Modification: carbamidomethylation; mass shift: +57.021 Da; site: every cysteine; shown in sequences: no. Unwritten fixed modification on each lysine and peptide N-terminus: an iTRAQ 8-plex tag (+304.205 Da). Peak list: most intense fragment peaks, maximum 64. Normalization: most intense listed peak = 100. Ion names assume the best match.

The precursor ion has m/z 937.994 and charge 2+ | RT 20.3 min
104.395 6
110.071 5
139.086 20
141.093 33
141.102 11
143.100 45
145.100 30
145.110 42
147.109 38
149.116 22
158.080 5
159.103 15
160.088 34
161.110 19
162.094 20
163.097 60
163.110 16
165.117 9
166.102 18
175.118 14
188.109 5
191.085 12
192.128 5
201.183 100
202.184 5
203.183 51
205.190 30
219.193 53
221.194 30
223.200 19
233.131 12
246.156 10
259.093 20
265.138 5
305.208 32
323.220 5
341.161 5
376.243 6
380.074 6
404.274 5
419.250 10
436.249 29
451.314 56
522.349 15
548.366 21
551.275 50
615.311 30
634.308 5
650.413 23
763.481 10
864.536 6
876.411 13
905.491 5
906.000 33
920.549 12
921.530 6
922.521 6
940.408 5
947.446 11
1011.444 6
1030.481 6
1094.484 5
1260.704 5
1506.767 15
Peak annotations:
305.208	whole tag
436.249	b1
451.314	y1
522.349	y2
551.275	b2
634.308	b3-CH4SO
650.413	y4
864.536	y6
876.411	b7-CH4SO
940.408	b7
947.446	b8-CH4SO
1011.444	b8
1094.484	b9-H2O
1260.704	y12-CH4SO
Top hit: MDM(+15.99)GGGAATLGAAK - very high, 99%
Calculated monoisotopic mass: 1873.9851 Da | Explained intensity: 21% | Bonds covered: 7 of 13 | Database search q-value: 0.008 | Source protein: Probable cytosol aminopeptidase (pepA, B0JL23) | Location: 281-294

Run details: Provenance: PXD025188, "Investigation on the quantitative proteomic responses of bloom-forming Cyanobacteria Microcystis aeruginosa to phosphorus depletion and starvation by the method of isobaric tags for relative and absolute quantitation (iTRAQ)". The analysed material came from Microcystis aeruginosa. Sample details: strain: FACHB-905; material: cells; medium: BG-11 with varied phosphorus; time: 7 days; mixed conditions: phosphorus 5.4 mg/L (2 replicates), 0.054 mg/L (3 replicates), 0 mg/L (3 replicates); fraction: SCX fraction 6. The sample was digested using trypsin. Fragmentation by HCD; spectra measured on Q Exactive HF.